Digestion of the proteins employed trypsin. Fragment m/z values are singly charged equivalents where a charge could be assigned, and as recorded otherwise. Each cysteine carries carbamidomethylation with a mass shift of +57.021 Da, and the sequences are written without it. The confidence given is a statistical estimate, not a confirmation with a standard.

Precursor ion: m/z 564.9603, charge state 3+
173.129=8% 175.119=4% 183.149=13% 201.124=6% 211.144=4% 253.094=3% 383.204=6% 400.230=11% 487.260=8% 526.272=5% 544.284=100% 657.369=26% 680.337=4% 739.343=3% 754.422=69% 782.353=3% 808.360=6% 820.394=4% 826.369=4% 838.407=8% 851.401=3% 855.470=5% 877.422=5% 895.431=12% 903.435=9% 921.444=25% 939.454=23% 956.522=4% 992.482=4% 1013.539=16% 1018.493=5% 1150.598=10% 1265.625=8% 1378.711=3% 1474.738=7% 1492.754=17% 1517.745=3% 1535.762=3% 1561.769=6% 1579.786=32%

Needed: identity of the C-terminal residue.
Residue: arginine (R).

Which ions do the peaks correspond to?
175.119	y1 +R
400.230	y3 +PQ
487.260	y4 +S
544.284	y5 +G
657.369	y6 +I
754.422	y7 +P
855.470	y8 +T
956.522	y9 +T
1013.539	y10 +G
1150.598	y11 +H
1265.625	y12 +D
1378.711	y13 +I
1492.754	y14 +N
1579.786	y15 +S
201.124	b2 +LS
680.337	b6
838.407	b8 +GT
939.454	b9 +T
383.204	y3-NH3
526.272	y5-H2O
1474.738	y14-H2O
1561.769	y15-H2O
820.394	b8-H2O
921.444	b9-H2O
1018.493	b10-H2O
173.129	a2
183.149	PI-CO internal
211.144	PI internal
253.094	DH internal

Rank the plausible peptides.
{"LSNIDHGTTPIGSPQR": "99%"}